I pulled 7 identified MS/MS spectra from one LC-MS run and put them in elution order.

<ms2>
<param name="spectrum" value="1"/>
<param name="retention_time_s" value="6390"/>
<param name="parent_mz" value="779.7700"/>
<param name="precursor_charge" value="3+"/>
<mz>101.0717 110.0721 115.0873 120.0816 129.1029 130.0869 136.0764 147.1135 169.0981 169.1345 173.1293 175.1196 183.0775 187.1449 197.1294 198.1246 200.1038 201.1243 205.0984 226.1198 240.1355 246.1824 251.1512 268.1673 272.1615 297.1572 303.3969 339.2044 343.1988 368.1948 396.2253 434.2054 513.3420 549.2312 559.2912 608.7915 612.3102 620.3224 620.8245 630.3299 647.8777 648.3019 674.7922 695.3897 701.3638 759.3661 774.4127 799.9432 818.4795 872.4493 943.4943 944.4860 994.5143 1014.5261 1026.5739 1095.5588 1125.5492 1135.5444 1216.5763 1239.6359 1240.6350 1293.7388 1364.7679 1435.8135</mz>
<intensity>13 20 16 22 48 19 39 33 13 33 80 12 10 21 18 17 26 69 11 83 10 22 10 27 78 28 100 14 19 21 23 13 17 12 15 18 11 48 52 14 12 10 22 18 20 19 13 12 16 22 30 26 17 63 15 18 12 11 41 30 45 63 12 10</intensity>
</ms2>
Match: TVAAPVAQYAAPAVAHYAAPAVVK as its M+1 isotope 99%
Modifications: none; Molecular formula: C109H170N28O29; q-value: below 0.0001; Neutral mass: 2336.288 Da (M+1 peak); Order not fixed by the main ion series: T1-V2, P5-Q8, P12-V14, A15-H16, Y17-A19, P20-A21
Peak assignments: 173.1293 y3 2+ | 272.1615 b3 | 201.1243 b2 | 1293.7388 y13 | 129.1029 y1-H2O | 136.0764 immonium Y | 147.1135 y1 | 268.1673 int(APV) | 396.2253 int(PVAQ) | 246.1824 y2 | 110.0721 immonium H | 343.1988 b4 | 130.0869 y1-NH3 | 513.3420 y5 | 818.4795 y8 | 559.2912 int(PVAQY) | 1026.5739 y10 | 630.3299 int(PVAQYA) | 339.2044 int(VAAP) | 101.0717 immonium Q | 434.2054 int(AQYA) | 1364.7679 y14 | 799.9432 y16 2+ | 1435.8135 y15 | 240.1355 int(AAP)

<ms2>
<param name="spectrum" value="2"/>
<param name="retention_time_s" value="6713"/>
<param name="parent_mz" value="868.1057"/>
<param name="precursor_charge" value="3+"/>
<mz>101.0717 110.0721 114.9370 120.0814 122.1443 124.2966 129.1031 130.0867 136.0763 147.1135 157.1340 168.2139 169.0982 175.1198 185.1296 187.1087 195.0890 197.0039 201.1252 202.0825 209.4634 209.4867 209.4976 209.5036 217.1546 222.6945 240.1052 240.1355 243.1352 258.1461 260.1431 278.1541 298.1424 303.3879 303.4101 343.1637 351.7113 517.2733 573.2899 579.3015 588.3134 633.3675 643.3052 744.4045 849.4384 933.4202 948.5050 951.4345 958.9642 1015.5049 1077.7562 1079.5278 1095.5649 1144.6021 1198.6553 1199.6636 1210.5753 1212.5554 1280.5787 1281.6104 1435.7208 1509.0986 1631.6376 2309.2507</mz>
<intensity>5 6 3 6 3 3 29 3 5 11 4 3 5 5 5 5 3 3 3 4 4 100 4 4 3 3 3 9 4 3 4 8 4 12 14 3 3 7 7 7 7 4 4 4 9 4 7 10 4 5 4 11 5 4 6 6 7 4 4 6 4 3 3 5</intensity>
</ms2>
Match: VSEKELYVVSNAAMKEQDMGIMK as its M+2 isotope 98%
Modifications: none; Molecular formula: C111H186N28O37S3; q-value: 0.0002; Protein: Aminomethyltransferase (Gcst, Q5BII9); Residues: 132-154; Protein's organism: Drosophila melanogaster; Neutral mass: 2601.295 Da (M+2 peak); Order not fixed by the main ion series: V1-S2, E3-E5, L6-Y7, V9-A12, E16-D18, M19-I21
Peak assignments: 129.1031 y1-H2O | 147.1135 y1 | 1079.5278 y9 | 951.4345 y8 | 849.4384 b7 | 278.1541 y2 | 573.2899 b5 | 948.5050 b8 | 1210.5753 y10 | 579.3015 y5 | 1281.6104 y11 | 136.0763 immonium Y | 187.1087 b2 | 101.0717 immonium Q | 169.0982 b2-H2O | 260.1431 y2-H2O | 298.1424 b3-H2O | 933.4202 y8-H2O | 130.0867 y1-NH3

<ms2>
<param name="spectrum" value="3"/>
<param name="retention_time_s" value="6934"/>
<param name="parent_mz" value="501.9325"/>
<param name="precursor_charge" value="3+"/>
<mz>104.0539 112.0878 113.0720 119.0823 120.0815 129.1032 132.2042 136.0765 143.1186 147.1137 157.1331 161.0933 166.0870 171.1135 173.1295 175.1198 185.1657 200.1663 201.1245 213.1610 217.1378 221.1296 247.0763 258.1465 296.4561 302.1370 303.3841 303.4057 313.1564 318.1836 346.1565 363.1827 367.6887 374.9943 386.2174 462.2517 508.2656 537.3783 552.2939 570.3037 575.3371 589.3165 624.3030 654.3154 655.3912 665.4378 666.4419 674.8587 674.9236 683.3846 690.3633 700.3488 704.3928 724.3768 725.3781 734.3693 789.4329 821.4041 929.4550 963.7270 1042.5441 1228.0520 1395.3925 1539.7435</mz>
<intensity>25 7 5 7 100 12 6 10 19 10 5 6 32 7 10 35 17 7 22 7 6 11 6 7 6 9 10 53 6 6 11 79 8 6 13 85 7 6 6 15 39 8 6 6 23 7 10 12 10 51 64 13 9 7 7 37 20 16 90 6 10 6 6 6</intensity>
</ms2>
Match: TQRPSLMDIVGMR 99%
Modifications: none; Molecular formula: C62H110N20O19S2; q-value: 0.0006; Protein: Fat-body protein 1 (Fbp1, Q04691); Residues: 191-203; Protein's organism: Drosophila melanogaster; Neutral mass: 1502.776 Da; Order not fixed by the main ion series: T1-R3, P4-S5, G11-M12
Peak assignments: 929.4550 b8 | 462.2517 y4 | 363.1827 y3 | 690.3633 y6 | 683.3846 b6 | 575.3371 y5 | 175.1198 y1 | 104.0539 immonium M | 655.3912 a6 | 201.1245 int(SL) | 185.1657 int(IV-CO) | 821.4041 y7 | 570.3037 b5 | 386.2174 b3 | 346.1565 y3-NH3 | 173.1295 int(SL-CO) | 1042.5441 b9 | 112.0878 immonium R-NH3 | 213.1610 int(IV) | 247.0763 int(MD) | 552.2939 b5-H2O

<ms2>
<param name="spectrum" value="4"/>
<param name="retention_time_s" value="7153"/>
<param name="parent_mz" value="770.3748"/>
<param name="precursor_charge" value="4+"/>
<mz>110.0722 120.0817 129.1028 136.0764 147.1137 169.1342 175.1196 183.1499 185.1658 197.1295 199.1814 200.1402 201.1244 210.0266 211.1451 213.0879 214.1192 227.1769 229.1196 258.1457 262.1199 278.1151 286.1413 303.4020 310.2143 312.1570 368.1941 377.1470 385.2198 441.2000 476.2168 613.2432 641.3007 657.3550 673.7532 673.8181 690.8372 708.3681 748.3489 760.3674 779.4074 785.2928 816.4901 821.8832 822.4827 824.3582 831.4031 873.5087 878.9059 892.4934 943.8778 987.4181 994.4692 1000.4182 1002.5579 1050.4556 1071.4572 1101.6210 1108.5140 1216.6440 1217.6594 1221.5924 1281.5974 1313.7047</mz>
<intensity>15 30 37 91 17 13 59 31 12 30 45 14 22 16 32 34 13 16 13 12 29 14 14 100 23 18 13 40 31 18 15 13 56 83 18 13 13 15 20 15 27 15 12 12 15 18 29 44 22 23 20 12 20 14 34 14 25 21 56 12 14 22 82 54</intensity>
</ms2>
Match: KQQPYDAYNLVNFDVPIGTKGDC(+57.02)YDR as its M+2 isotope 99%
Modifications: carbamidomethylation on C23; Molecular formula: C136H202N36O44S; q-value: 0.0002; Protein: Complex I-49kD (ND-49, Q9V4E0); Residues: 309-334; Protein's organism: Drosophila melanogaster; Neutral mass: 3077.470 Da (M+2 peak); Order not fixed by the main ion series: K1-Q3, P4-D6, P16-I17, G18-K20, G21-D22, C23-D25
Peak assignments: 136.0764 immonium Y | 1281.5974 y11 | 175.1196 y1 | 1108.5140 b9 | 641.3007 y11 2+ | 377.1470 int(NFD) | 385.2198 b3 | 120.0817 immonium F | 831.4031 b7 | 1071.4572 y9 | 310.2143 int(VPI) | 1221.5924 b10 | 878.9059 y15 2+ | 748.3489 y13 2+ | 994.4692 b8 | 312.1570 int(DVP) | 760.3674 b6 | 476.2168 int(VNFD) | 785.2928 y6 | 368.1941 b3-NH3 | 613.2432 y4 | 673.8181 y23 4+ | 690.8372 y12 2+ | 821.8832 y14 2+

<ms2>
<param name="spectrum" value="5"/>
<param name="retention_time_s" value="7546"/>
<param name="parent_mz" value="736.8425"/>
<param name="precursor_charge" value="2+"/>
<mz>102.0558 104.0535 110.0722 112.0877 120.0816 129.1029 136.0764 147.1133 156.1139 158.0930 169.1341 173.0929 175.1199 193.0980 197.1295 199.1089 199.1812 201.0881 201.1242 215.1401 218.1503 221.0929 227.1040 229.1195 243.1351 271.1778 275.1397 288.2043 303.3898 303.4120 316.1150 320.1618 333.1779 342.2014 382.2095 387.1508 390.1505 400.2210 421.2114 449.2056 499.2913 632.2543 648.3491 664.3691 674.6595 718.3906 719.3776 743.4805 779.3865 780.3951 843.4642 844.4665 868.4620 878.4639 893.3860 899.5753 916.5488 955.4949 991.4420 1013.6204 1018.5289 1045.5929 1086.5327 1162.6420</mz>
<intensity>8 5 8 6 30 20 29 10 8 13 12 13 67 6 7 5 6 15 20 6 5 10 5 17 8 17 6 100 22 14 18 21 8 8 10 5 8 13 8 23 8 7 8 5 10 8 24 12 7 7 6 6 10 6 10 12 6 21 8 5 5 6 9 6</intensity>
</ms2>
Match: AEDAMSGFFALDAK 99%
Modifications: none; Molecular formula: C65H97N15O22S; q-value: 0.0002; Protein: Succinate--CoA ligase [ADP-forming] subunit beta, mitochondrial (ScsbetaA, Q9VHJ8); Residues: 246-259; Protein's organism: Drosophila melanogaster; Neutral mass: 1471.670 Da; Order not fixed by the main ion series: A1-E2, G7-F8, F9-L11
Peak assignments: 120.0816 immonium F | 955.4949 y9 | 201.1242 y2-NH3 | 129.1029 y1-H2O | 316.1150 b3 | 201.0881 b2 | 173.0929 a2 | 147.1133 y1 | 868.4620 y8 | 1086.5327 y10 | 499.2913 y5-H2O | 102.0558 immonium E | 333.1779 y3 | 664.3691 y6 | 104.0535 immonium M | 218.1503 y2 | 387.1508 b4

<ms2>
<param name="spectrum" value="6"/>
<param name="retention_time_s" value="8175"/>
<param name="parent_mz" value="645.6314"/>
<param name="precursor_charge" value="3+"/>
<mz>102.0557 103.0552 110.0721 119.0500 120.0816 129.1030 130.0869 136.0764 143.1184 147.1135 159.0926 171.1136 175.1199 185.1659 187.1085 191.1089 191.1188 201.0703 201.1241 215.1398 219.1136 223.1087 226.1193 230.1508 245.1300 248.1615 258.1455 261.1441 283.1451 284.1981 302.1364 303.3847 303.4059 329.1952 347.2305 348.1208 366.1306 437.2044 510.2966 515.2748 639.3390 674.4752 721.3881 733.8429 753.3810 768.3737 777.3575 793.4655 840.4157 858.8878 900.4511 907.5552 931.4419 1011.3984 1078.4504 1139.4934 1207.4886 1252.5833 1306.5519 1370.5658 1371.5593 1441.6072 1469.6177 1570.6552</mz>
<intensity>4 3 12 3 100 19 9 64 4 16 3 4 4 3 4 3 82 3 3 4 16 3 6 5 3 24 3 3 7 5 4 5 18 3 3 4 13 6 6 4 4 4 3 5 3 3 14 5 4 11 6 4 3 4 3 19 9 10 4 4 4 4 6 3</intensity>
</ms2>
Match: AFYSDVLGEYEEYVTK with a sodium ion in place of a proton (+21.982 Da); the site is not settled 90%
Protein: Ornithine aminotransferase, mitochondrial (Oat, Q9VW26); Residues: 108-123; Protein's organism: Drosophila melanogaster; Neutral mass: 1933.872 Da
Peak assignments: 120.0816 immonium F | 191.1188 a2 | 136.0764 immonium Y | 248.1615 y2 | 129.1030 y1-H2O | 1139.4934 y9 | 147.1135 y1 | 219.1136 b2 | 777.3575 y13 2+ | 366.1306 int(YSD) | 858.8878 y14 2+ | 1252.5833 y10 | 130.0869 y1-NH3 | 510.2966 y4 | 230.1508 y2-H2O | 733.8429 y12 2+ | 348.1208 int(YSD-H2O) | 171.1136 int(LG) | 302.1364 int(SDV) | 639.3390 y5 | 143.1184 int(LG-CO) | 102.0557 immonium E | 768.3737 y6 | 347.2305 y3 | 1570.6552 b13-H2O | 931.4419 y7 | 201.1241 int(VT)

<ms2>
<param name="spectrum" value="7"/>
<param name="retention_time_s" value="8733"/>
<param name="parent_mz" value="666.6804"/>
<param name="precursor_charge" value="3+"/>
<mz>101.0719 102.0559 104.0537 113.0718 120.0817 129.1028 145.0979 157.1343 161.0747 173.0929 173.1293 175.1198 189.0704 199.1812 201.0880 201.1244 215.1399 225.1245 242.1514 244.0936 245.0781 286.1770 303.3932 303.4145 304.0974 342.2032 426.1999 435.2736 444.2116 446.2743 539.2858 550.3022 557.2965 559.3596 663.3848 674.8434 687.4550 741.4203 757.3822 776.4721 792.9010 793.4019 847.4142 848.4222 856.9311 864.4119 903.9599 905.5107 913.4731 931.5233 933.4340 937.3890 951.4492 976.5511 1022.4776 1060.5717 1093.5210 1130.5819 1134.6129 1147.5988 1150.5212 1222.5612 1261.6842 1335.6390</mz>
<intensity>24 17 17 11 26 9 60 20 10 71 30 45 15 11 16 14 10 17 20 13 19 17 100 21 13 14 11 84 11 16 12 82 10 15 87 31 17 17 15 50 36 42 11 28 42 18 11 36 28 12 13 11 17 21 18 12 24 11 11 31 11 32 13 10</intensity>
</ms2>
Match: TAIQAEIDSAAELIDFIR + a sodium ion in place of a proton (+21.982 Da) (site open) 90%
Protein: Multifunctional fusion protein (P5CDh1, Q8T3P0); Residues: 163-180; Protein's organism: Drosophila melanogaster; Neutral mass: 1997.019 Da
Peak assignments: 663.3848 y5 | 435.2736 y3 | 550.3022 y4 | 173.0929 b2 | 145.0979 a2 | 776.4721 y6 | 175.1198 y1 | 856.9311 y15 2+ | 793.4019 y14 2+ M+1 | 792.9010 y14 2+ | 905.5107 y7 | 1222.5612 b12 | 848.4222 y15-NH3 2+ | 913.4731 y16 2+ | 120.0817 immonium F | 101.0719 immonium Q | 1093.5210 b11 | 976.5511 y8 | 242.1514 int(IQ) | 1022.4776 b10 | 864.4119 b8 | 102.0559 immonium E | 951.4492 b9 | 286.1770 b3 | 201.0880 int(AE) | 757.3822 y13 2+ | 342.2032 int(LID) | 933.4340 b9-H2O | 1134.6129 y10 | 1335.6390 b13

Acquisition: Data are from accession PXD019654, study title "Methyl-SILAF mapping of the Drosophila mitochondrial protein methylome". Material from Drosophila melanogaster was analysed. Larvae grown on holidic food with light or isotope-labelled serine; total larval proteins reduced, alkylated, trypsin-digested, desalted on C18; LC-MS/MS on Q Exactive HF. Digestion protease: trypsin. Ions fragmented via HCD.